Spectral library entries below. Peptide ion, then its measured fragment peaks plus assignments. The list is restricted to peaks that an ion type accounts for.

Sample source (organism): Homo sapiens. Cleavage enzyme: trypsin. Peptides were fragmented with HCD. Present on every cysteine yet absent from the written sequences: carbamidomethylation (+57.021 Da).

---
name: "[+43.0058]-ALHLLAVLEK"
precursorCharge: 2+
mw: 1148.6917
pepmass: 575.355
mz_array: [922.565, 874.546, 785.512, 761.466, 672.430, 662.398, 591.361, 566.841, 559.346, 518.334, 488.306, 478.277, 461.789, 435.273, 397.281, 389.239, 365.193, 364.235, 337.198, 298.212, 284.197, 276.155, 258.145, 251.150, 243.134, 228.134, 227.175, 223.155, 215.139, 200.139, 199.180]
intensity_array: [0.47, 0.08, 0.77, 0.33, 0.61, 0.62, 0.26, 0.11, 0.23, 0.14, 0.11, 0.41, 1.00, 0.16, 0.09, 0.25, 0.58, 0.08, 0.13, 0.07, 0.10, 0.25, 0.30, 0.26, 0.05, 0.07, 0.05, 0.12, 0.05, 0.12, 0.07]
assignment: ["y8", "b8", "y7", "b7", "y6", "b6", "b5", "parent-NH3 2+", "y5", "y9 2+", "y4", "b4", "y8 2+", "int. HLLA", "int. LLAV", "y3", "b3", "int. LHL", "a3", "int. LLA", "int. LAV", "y2", "y2-H2O", "int. LH", "int. LE", "b2", "int. LL", "int. LH-CO", "int. LE-CO", "a2", "int. LL-CO"]
P(correct): 99%

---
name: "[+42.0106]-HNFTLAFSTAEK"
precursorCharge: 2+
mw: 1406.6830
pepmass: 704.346
mz_array: [1228.620, 1114.571, 967.511, 942.449, 873.434, 866.460, 753.378, 726.356, 709.337, 695.345, 682.344, 655.328, 542.239, 535.271, 524.231, 522.254, 471.730, 448.235, 441.187, 423.181, 413.194, 347.191, 294.120, 276.155, 276.110, 266.124, 258.144, 180.076, 152.082, 147.113, 130.086, 129.102, 120.081, 110.070, 102.054]
intensity_array: [0.37, 0.42, 0.23, 0.12, 0.18, 0.14, 0.23, 0.21, 0.04, 0.74, 0.12, 0.11, 0.07, 0.15, 0.04, 0.08, 0.06, 0.13, 0.16, 0.09, 0.05, 0.18, 0.40, 0.20, 0.15, 0.07, 0.09, 0.22, 1.00, 0.27, 0.12, 0.17, 0.21, 0.07, 0.07]
assignment: ["y11", "y10", "y9", "b8-H2O", "b7", "y8", "y7", "b6", "b6-NH3", "parent-H2O 2+", "y6", "b5", "b4", "y5", "b4-H2O", "b9-H2O 2+", "b8-H2O 2+", "y4", "b3", "b3-H2O", "a3", "y3", "b2", "y2", "b2-H2O", "a2", "y2-H2O", "b1", "a1", "y1", "y1-NH3", "y1-H2O", "F immonium", "H immonium", "E immonium"]
P(correct): 99%

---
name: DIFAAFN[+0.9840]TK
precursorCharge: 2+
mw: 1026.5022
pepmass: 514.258
mz_array: [799.393, 652.326, 581.291, 510.254, 363.186, 248.161, 229.118, 219.112, 201.123, 147.113, 130.086, 129.102, 120.081]
intensity_array: [0.21, 0.09, 0.18, 0.06, 0.10, 0.41, 0.09, 0.09, 1.00, 0.10, 0.07, 0.18, 0.56]
assignment: ["y7", "y6", "y5", "y4", "y3", "y2", "b2", "int. FA", "a2", "y1", "y1-NH3", "y1-H2O", "F immonium"]
P(correct): 99%

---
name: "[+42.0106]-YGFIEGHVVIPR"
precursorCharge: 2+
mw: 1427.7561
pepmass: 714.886
mz_array: [1019.594, 906.513, 846.378, 777.475, 720.449, 583.393, 484.323, 410.170, 392.160, 389.238, 385.255, 272.171, 263.101, 245.091, 213.158, 185.164, 178.085, 175.118, 158.092]
intensity_array: [0.37, 0.98, 0.17, 0.91, 0.28, 0.34, 0.42, 0.42, 0.15, 0.09, 0.15, 0.70, 1.00, 0.29, 0.08, 0.08, 0.15, 0.65, 0.11]
assignment: ["y9", "y8", "b7", "y7", "y6", "y5", "y4", "b3", "b3-H2O", "y7 2+", "y3", "y2", "b2", "b2-H2O", "int. VI", "int. VI-CO", "a1", "y1", "y1-NH3"]
P(correct): 99%

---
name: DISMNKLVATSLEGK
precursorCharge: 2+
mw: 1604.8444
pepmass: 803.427
mz_array: [917.533, 794.915, 794.410, 705.377, 689.369, 634.338, 333.177, 316.151, 315.167, 298.140, 243.143, 229.119, 204.134, 201.123, 147.112, 129.102]
intensity_array: [0.56, 0.28, 0.18, 0.90, 0.55, 0.30, 0.25, 0.28, 0.24, 0.16, 0.30, 0.30, 1.00, 0.73, 0.16, 0.25]
assignment: ["y9", "parent-NH3 2+", "parent-H2O 2+", "y7", "y13 2+", "y6", "y3", "b3", "y3-H2O", "b3-H2O", "int. NK", "b2", "y2", "a2", "y1", "y1-H2O"]
P(correct): 99%